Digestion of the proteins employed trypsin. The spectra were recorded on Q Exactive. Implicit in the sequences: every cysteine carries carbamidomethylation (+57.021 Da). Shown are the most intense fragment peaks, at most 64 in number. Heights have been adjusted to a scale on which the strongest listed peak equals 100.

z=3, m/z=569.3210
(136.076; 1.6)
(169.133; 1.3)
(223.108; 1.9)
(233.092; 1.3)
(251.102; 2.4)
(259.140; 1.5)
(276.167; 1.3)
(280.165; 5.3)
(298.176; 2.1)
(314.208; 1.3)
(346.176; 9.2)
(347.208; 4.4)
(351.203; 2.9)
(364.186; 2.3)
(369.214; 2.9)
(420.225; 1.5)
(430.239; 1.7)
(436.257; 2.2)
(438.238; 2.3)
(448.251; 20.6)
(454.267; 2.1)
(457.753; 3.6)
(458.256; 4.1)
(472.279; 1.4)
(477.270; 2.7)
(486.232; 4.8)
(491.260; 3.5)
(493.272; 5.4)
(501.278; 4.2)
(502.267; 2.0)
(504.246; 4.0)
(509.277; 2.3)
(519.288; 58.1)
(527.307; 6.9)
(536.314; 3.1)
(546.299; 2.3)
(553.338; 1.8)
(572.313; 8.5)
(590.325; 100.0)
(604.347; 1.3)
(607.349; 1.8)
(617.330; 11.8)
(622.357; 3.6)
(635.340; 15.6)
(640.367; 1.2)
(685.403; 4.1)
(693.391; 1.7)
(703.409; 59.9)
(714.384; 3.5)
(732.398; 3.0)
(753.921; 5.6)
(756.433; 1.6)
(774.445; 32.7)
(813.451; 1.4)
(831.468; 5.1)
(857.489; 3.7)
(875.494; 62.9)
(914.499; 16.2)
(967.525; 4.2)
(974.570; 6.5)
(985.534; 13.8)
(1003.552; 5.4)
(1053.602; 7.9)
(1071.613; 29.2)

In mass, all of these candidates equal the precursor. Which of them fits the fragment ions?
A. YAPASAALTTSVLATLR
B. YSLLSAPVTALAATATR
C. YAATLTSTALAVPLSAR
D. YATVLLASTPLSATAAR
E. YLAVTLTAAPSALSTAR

The peptide is YSLLSAPVTALAATATR (B). Ion types: b and y; matched: 0 for A, 17 for B, 0 for C, 0 for D and 1 for E.

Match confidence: almost certain
Annotated peaks:
- immonium Y, 136.076
- a2, 223.108
- b2-H2O, 233.092
- b2, 251.102
- y2-NH3, 259.140
- y2, 276.167
- int(PVT-H2O), 280.165
- int(PVT), 298.176
- int(SLL), 314.208
- b3-H2O, 346.176
- b3, 364.186
- int(LSAP), 369.214
- y4-H2O, 430.239
- y4, 448.251
- b4, 477.270
- y5-H2O, 501.278
- y5-NH3, 502.267
- y5, 519.288
- y11-H2O²⁺, 527.307
- y11²⁺, 536.314
- int(PVTALA), 553.338
- y6-H2O, 572.313
- y6, 590.325
- b6-H2O, 617.330
- b6, 635.340
- y7-H2O, 685.403
- y7, 703.409
- b7-H2O, 714.384
- b7, 732.398
- y8-H2O, 756.433
- y8, 774.445
- b8-H2O, 813.451
- b8, 831.468
- y9-H2O, 857.489
- y9, 875.494
- b9-H2O, 914.499
- y10, 974.570
- b10-H2O, 985.534
- b10, 1003.552
- y11-H2O, 1053.602
- y11, 1071.613